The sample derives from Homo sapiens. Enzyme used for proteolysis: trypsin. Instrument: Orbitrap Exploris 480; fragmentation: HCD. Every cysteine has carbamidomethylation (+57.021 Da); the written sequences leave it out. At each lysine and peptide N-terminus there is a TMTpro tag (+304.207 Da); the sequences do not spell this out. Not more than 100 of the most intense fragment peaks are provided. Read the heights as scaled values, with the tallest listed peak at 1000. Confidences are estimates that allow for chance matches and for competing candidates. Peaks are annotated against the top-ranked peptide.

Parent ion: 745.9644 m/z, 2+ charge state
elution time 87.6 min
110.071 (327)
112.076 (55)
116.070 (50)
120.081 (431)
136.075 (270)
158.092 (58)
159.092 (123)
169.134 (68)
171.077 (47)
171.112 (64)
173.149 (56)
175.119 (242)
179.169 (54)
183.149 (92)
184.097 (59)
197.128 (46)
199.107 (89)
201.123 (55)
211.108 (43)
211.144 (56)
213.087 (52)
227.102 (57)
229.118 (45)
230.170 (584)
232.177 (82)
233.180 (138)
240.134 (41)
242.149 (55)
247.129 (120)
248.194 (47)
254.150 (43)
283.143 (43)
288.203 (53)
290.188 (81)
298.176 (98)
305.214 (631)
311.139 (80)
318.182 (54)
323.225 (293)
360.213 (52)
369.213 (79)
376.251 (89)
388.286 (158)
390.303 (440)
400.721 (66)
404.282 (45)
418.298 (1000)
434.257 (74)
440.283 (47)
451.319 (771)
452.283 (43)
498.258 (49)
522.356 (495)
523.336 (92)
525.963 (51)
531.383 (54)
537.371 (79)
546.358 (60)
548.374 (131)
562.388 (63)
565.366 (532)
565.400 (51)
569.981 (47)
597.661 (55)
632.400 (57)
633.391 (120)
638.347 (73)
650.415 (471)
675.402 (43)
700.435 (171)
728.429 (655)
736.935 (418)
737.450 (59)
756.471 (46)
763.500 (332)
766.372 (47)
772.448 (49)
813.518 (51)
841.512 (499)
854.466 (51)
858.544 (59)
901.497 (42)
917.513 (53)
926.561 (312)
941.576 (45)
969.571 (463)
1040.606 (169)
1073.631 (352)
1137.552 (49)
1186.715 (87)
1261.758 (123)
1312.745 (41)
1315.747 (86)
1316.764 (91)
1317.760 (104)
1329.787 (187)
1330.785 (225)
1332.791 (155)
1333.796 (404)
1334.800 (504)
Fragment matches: {"451.319": "y1", "522.356": "y2", "650.415": "y3", "763.500": "y4", "926.561": "y5", "1073.631": "y6", "418.298": "b1", "565.366": "b2", "728.429": "b3", "841.512": "b4", "969.571": "b5", "1040.606": "b6", "632.400": "y3-H2O", "633.391": "y3-NH3", "390.303": "a1", "537.371": "a2", "700.435": "a3", "813.518": "a4", "941.576": "a5", "737.450": "precursor-NH3(2+)", "242.149": "LQ internal", "283.143": "FY-CO internal", "311.139": "FY internal", "120.081": "immonium F", "136.075": "immonium Y", "305.214": "intact tag"}
Proposed sequence: IFYLQAK, confident
Modified residues: only the fixed ones
Intensity explained: 53%
Backbone bonds with an ion: 6 of 6
Source protein: Urea transporter 1 (SLC14A1, Q13336)
Location: 375-381
Organism: Homo sapiens
Neutral mass: 1489.914 Da
Residues whose order the peaks leave open: none